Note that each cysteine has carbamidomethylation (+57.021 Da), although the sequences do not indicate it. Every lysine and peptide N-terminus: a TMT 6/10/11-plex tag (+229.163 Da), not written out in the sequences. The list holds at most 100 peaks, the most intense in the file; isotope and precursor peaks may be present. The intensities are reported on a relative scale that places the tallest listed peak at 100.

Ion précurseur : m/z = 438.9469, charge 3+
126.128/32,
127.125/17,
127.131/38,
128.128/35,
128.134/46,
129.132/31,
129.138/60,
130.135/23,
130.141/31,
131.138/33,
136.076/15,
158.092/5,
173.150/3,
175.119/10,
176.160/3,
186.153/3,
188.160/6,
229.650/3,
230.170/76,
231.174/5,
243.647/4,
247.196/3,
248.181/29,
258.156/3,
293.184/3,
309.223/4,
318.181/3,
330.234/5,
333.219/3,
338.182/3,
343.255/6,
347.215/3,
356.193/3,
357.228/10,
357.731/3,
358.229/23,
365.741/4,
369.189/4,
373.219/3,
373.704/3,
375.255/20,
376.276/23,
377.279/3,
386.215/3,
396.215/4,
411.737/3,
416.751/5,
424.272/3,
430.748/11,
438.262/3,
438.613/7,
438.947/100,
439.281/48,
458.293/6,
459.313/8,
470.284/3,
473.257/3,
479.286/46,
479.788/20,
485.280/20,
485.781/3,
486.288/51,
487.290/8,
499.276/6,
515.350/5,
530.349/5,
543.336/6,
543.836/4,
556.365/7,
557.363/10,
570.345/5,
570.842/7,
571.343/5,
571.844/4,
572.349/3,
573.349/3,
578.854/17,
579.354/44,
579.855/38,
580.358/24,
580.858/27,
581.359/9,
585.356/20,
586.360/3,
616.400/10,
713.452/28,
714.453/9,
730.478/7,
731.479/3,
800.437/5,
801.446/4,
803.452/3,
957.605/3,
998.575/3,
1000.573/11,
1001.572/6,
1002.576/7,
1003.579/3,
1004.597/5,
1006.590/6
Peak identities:
376.276: y_1
730.478: y_4
365.741: y_4^2+
957.605: y_6
358.229: b_1
486.288: b_2
585.356: b_3
470.284: b_6^2+
515.350: y_2-17
616.400: y_3-17
713.452: y_4-17
357.228: y_4-17^2+
330.234: a_1
458.293: a_2
557.363: a_3
438.947: p^3+
230.170: tag ion
126.128: reporter ion
127.125: reporter ion
127.131: reporter ion
128.128: reporter ion
128.134: reporter ion
129.132: reporter ion
129.138: reporter ion
130.135: reporter ion
130.141: reporter ion
131.138: reporter ion
231.174: tag ion iso1
357.731: y_4-17^2+ iso1
377.279: y_1 iso1
439.281: p^3+ iso1
487.290: b_2 iso1
586.360: b_3 iso1
714.453: y_4-17 iso1
731.479: y_4 iso1
Peptide call: QQVPTRK - 75% or something else - 25%

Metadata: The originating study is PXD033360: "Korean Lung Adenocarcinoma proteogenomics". Biological source: Homo sapiens. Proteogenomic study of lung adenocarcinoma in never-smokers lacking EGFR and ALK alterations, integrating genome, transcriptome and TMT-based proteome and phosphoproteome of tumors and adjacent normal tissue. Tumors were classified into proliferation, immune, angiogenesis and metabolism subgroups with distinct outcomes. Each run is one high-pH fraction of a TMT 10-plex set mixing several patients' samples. Sample conditions: material: lung tissue; clinical group: never-smoker lung adenocarcinoma without EGFR or ALK alteration; extract: tryptic peptides, high-pH reversed-phase fraction, global proteome; fraction: 1. Digest: trypsin. Which instrument and fragmentation? Q Exactive and HCD.